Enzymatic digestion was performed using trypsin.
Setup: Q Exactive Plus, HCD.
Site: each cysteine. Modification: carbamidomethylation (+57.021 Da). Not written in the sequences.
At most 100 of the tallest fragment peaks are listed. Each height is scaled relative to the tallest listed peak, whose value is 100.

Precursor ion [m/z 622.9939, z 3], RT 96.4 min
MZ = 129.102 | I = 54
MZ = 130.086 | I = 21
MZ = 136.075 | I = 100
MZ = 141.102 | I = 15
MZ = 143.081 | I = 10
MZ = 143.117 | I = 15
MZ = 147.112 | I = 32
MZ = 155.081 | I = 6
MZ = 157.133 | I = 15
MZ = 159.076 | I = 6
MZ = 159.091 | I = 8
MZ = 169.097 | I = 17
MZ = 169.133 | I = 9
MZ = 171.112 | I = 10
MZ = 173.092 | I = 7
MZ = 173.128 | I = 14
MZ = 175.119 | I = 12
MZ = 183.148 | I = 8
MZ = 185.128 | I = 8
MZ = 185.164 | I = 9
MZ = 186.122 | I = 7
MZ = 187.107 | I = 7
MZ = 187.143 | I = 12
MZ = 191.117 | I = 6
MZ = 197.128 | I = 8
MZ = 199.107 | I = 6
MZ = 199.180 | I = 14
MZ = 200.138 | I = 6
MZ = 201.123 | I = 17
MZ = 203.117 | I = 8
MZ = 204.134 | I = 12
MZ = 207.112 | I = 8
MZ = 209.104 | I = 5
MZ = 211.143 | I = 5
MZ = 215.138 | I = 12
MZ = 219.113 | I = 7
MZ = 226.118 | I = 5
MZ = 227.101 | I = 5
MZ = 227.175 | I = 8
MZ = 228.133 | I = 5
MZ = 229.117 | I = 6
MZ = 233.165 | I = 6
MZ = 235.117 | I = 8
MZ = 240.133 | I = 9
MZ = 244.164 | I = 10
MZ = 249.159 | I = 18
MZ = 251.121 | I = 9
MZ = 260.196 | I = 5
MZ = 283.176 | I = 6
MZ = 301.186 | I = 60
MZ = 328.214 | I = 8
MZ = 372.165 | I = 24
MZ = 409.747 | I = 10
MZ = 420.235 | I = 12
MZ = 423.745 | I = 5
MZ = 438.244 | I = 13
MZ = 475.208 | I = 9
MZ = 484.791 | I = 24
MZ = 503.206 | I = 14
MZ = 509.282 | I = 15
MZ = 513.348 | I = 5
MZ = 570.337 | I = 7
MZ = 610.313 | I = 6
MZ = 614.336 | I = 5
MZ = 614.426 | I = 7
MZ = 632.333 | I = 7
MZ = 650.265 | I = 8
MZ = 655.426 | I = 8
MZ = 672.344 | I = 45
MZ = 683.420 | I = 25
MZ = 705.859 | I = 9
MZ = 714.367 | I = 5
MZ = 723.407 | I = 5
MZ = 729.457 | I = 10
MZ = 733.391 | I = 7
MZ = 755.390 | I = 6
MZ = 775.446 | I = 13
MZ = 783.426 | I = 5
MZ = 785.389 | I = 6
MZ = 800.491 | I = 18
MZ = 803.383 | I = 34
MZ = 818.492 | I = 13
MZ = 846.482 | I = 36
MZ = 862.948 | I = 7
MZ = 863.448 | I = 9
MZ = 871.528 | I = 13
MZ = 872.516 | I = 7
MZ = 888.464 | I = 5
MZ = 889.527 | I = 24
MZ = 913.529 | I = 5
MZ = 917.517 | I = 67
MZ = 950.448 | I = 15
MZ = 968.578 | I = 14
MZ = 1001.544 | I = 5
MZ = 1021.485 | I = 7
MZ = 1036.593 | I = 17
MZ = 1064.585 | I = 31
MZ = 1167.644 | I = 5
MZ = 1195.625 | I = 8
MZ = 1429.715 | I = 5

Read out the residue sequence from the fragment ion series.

Precursor at m/z 622.9939 and 3+, hence neutral mass 1865.960 Da.

y ladder from the C-terminus, baseline water + proton = 19.018:
y1 147.112: +128.094 = K
y2 204.134: +57.022 = G
y3 301.186: +97.052 = P
y4 438.244: +137.058 = H
y5 509.282: +71.038 = A
y6 672.344: +163.062 = Y
y7 803.383: +131.039 = M
y8 950.448: +147.065 = F
y9 1021.485: +71.037 = A
What remains between the final y ion and the whole peptide (MH+)? 845.48 = a gap, not read here

b-ion ladder, read starting at the N-terminus, from a single proton (1.007):
b2 143.081: +142.074 = tentatively A + A
b 570.337: +427.256 = a gap, not read here
b 683.420: +113.083 = L/I
b 846.482: +163.062 = Y
b 917.517: +71.035 = A
b 1064.585: +147.068 = F
b 1195.625: +131.040 = M
b 1429.715: +234.090 = a gap that fits A + Y, or F + S (order open)

From these steps alone: [142.074][427.256]LYAFMYAHPGK. L is written for L/I.

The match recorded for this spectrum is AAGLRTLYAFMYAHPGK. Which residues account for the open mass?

AA accounts for the 142.074 gap (calc. 142.074).
GLRT accounts for the 427.256 gap (calc. 427.254).
Peptide mass: 1865.961 Da (calculated).

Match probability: 99%
Ions assigned: 129.102 -> y1-H2O | 130.086 -> y1-NH3 | 136.075 -> imm(Y) | 143.081 -> b2 | 143.117 -> internal-GL-CO | 147.112 -> y1 | 155.081 -> internal-PG | 171.112 -> internal-GL | 186.122 -> y2-H2O | 187.107 -> y2-NH3 | 187.143 -> internal-TL-CO | 191.117 -> internal-AF-CO | 197.128 -> internal-TL-H2O | 204.134 -> y2 | 209.104 -> internal-AH | 215.138 -> internal-TL | 219.113 -> internal-AF | 235.117 -> internal-HP | 283.176 -> y3-H2O | 301.186 -> y3 | 372.165 -> internal-YAH | 420.235 -> y4-H2O | 423.745 -> b8(2+) | 438.244 -> y4 | 503.206 -> internal-MYAH | 509.282 -> y5 | 570.337 -> b6 | 655.426 -> a7 | 672.344 -> y6 | 683.420 -> b7 | 803.383 -> y7 | 846.482 -> b8 | 862.948 -> y15(2+) | 863.448 -> y15(2+) 13C | 889.527 -> a9 | 917.517 -> b9 | 950.448 -> y8 | 1021.485 -> y9 | 1036.593 -> a10 | 1064.585 -> b10 | 1195.625 -> b11 | 1429.715 -> b13